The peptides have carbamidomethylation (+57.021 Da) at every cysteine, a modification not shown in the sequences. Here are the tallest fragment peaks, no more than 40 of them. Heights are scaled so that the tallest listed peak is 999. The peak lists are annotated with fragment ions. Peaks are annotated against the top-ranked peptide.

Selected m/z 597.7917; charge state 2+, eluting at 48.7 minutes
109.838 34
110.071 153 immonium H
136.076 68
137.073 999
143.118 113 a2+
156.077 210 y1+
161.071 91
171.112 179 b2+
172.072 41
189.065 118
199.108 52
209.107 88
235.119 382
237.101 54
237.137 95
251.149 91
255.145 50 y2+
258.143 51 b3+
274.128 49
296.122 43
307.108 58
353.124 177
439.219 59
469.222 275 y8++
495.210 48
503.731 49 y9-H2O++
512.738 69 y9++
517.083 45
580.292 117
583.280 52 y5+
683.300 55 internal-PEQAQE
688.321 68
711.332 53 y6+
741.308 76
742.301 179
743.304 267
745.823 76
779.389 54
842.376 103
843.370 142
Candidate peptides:
1. VASPEQAQEVH [99%]
Modifications: none; Calculated mass: 1193.5677 Da; Precursor mass error: +1.0 ppm; Share of listed intensity explained: 26%; Cleavages seen: 6 of 10; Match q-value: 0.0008; Protein: Triosephosphate isomerase (PHYPA_003771, A9RB04); Protein positions: 176-186; Observed mass: 1193.569 Da; Peptide ends: one end was not made by the enzyme; Residues the ladder does not order: V1-A2, P4-E5, A7-E9

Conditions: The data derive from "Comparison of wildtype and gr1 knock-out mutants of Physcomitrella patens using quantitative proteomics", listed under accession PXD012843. The biological material was derived from Physcomitrium patens. The study asks how loss of the plastid/mitochondrial glutathione reductase GR1 affects the moss proteome and redox balance. Wild-type background (redox sensor line) and gr1 knockout protonema were metabolically labelled with 15N and mixed, under low light or after 1 h of high light, with one label swap per light condition. Recorded for this sample: material: protonema; treatment: high light; time: 1 h; mixed genotypes: wild type background (plastid roGFP2 sensor line) and gr1 knockout. Digestion: trypsin. Fragmentation by HCD; spectra measured on Q Exactive.